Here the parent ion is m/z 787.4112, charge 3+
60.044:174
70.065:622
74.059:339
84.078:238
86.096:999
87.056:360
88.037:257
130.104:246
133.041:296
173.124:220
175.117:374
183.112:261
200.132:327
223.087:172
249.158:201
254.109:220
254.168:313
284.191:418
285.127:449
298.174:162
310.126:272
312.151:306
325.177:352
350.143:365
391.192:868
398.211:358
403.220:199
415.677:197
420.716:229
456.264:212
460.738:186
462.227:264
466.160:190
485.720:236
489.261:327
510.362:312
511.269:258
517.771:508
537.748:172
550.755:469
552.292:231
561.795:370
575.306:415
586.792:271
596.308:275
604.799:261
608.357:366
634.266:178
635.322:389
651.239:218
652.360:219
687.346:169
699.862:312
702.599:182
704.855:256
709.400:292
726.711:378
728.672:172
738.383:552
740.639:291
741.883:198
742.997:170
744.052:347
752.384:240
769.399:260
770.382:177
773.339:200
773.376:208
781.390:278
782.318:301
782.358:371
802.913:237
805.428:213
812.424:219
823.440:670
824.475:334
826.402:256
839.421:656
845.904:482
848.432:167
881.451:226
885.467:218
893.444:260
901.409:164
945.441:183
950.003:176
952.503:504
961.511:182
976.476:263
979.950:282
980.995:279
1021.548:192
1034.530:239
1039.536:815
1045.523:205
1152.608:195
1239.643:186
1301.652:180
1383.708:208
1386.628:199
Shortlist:
* HFLPITNPGGSSISLTYIASER, probability 99%
Formula: C106H166N28O33
Calculated mass: 2359.2172 Da
Intensity explained: 44%
Cleavages seen: 16 of 21
Source protein: Enoyl-[acyl-carrier-protein] reductase [NADH], chloroplastic (L484_018412, W9QYC5)
Protein positions: 244-265
Precursor neutral mass: 2359.212 Da
Residues whose order the peaks leave open: H1-L3, P4-I5, P8-G9, S20-E21
Peak assignments: y1 at 175.117, y3 at 391.192, y4 at 462.227, y5 at 575.306, y6 at 738.383, y7 at 839.421, y8 at 952.503, y9 at 1039.536, y10 at 1152.608, y11 at 1239.643, y13 at 1383.708, y15++ at 769.399, y16++ at 826.402, b3 at 398.211, b5 at 608.357, b6 at 709.400, b7 at 823.440, b9++ at 489.261, b10 at 1034.530, b10++ at 517.771, b12++ at 604.799, b14++ at 704.855, b17++ at 893.444, b18++ at 950.003, y9-H2O at 1021.548, y9-H2O++ at 511.269, b7-H2O at 805.428, b7-H2O++ at 403.220, b11-H2O++ at 552.292, b15-H2O++ at 752.384, b16-H2O++ at 802.913, precursor-H2O+++ at 781.390, imm(S) at 60.044, imm(P) at 70.065, imm(T) at 74.059, imm(L/I) at 86.096

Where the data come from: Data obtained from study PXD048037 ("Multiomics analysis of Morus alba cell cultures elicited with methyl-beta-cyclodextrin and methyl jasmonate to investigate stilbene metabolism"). Source organism: Morus alba. Sample details: material: suspension culture cells; extract: total protein, phenol extraction, tryptic digest. Proteins were proteolysed with trypsin. Which instrument and fragmentation? 6550 iFunnel Q-TOF LC/MS and CID.